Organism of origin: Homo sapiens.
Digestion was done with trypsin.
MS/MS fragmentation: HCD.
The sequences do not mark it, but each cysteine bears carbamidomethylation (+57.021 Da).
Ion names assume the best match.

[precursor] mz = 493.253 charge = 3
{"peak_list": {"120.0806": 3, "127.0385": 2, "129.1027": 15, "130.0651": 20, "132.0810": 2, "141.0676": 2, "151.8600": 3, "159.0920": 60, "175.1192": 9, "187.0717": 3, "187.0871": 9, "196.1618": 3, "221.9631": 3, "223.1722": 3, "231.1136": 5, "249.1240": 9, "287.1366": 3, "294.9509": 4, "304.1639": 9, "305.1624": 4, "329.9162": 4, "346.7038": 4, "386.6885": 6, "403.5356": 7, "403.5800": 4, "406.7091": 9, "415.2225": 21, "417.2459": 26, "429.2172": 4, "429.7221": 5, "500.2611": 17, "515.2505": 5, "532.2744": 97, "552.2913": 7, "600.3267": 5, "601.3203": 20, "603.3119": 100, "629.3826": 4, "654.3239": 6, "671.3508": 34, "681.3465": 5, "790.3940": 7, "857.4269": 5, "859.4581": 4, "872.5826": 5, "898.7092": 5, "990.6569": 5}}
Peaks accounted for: 175.1192 [y1]; 304.1639 [y2]; 417.2459 [y3]; 532.2744 [y4]; 603.3119 [y5]; 601.3203 [y10++]; 287.1366 [y2-NH3]; 515.2505 [y4-NH3]; 386.6885 [y6-NH3++]; 671.3508 [b6-H2O]; 857.4269 [b7-H2O]; 429.2172 [b7-H2O++]; 249.1240 [a2]; 187.0717 [AD internal]; 500.2611 [KNAW internal]; 120.0806 [imm. F]; 159.0920 [imm. W]; 429.7221 [b7-H2O++ isotope]
Proposed peptides:
  EFVKNAWADIER (99%)
Molecular formula: C67H100N18O20 | Explained intensity: 70% | Bonds covered: 6 of 11 | Precursor neutral mass: 1476.737 Da